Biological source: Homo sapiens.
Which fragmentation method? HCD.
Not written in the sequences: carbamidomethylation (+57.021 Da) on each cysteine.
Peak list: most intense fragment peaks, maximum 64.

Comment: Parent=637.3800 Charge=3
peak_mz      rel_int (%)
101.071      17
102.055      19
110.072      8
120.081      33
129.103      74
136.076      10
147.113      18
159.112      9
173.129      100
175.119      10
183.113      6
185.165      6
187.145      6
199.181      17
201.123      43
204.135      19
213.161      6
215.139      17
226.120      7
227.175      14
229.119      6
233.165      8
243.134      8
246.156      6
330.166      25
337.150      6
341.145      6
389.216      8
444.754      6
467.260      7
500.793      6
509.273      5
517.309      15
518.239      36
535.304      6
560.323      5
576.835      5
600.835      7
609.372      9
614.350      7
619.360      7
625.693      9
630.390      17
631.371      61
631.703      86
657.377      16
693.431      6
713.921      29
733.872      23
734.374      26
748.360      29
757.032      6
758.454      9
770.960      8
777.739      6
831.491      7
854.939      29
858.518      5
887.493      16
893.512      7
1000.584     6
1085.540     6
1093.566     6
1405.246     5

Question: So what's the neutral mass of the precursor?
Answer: With 1.00728 as the proton mass, (m/z − 1.00728) × 3 = 1909.118 Da.

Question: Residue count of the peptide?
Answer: It has 17 residues.

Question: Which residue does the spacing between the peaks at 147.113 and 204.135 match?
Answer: Gap of 57.022 observed, consistent with residue mass 57.021 for glycine (G).

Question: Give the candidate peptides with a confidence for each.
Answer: QNKILLAELEQLKGQGK
ID confidence: 0.90

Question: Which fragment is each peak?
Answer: 147.113 is y1 +K | 204.135 is y2 +G | 389.216 is y4 +GQ | 517.309 is y5 +K | 630.390 is y6 +L | 758.454 is y7 +Q | 887.493 is y8 +E | 1000.584 is y9 +L | 500.793 is y9²⁺ | 600.835 is y11²⁺ +AE | 657.377 is y12²⁺ +L | 713.921 is y13²⁺ +L | 576.835 is b10²⁺ | 129.103 is y1-H2O | 467.260 is b4-NH3 | 693.431 is b6-NH3 | 893.512 is b8-NH3 | 101.071 is a1 | 631.371 is prec-H2O³⁺ | 631.703 is prec-NH3³⁺ | 102.055 is imm. E

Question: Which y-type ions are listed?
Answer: y1, y2, y4, y5, y6, y7, y8, y9, y11, y12 and y13.